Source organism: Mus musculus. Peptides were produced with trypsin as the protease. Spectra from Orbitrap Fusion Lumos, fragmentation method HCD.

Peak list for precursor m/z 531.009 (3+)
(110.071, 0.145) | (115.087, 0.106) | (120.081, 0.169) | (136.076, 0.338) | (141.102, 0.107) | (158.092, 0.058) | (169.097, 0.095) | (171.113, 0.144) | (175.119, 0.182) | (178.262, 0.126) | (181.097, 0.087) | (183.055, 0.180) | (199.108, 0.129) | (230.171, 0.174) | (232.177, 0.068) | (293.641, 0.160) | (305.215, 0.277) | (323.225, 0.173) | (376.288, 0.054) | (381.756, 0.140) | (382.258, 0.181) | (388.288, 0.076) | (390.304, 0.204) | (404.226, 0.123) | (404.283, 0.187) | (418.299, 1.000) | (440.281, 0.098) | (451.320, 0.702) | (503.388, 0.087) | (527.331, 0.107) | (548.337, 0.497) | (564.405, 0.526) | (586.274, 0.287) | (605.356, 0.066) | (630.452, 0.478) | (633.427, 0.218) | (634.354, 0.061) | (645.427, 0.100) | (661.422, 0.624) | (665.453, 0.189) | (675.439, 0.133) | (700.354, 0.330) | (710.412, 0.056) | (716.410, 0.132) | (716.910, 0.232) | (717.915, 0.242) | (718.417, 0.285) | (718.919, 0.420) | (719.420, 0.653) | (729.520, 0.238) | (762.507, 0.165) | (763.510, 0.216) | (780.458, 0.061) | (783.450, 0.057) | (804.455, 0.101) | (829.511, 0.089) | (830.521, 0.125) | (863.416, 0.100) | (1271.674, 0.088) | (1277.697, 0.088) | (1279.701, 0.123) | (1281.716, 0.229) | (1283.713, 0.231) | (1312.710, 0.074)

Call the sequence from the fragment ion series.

Charge 3+ and m/z 531.009 put the neutral mass of the precursor at 1590.005 Da.

y series, C-terminal end first, starting from the mass of water plus a proton (19.018):
y1 451.320: +432.302 = K(+304.21)
y2 564.405: +113.085 = L/I
y3 665.453: +101.048 = T
y4 762.507: +97.054 = P
Remaining mass between the last y ion and MH+: 828.51 = a stretch that the mass alone does not identify

b ladder as read from the N-terminus, with a proton (1.007) as the base:
b1 404.283: +403.276 = V with the terminal +304.21
b3 548.337: +144.054 = maybe G + S; order not shown
b4 661.422: +113.085 = L/I
b6 829.511: +168.089 = maybe A + P; order not shown

Together the steps give (tmtpro)-V[144.054]L[168.089]PTLK(tmtpro), with each open stretch written as its mass. Read L as L or I.

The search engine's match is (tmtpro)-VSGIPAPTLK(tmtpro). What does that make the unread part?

SG accounts for the 144.054 gap (calc. 144.053).
PA accounts for the 168.089 gap (calc. 168.090).
The peptide's calculated mass is 1590.000 Da.

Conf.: very strong
Peaks accounted for: tag ion (305.215) | a1 (376.288) | y4(2+) (381.756) | b1 (404.283) | y1 (451.320) | b3 (548.337) | y2 (564.405) | a4 (633.427) | b4 (661.422) | y3 (665.453) | y4 (762.507) | b6 (829.511)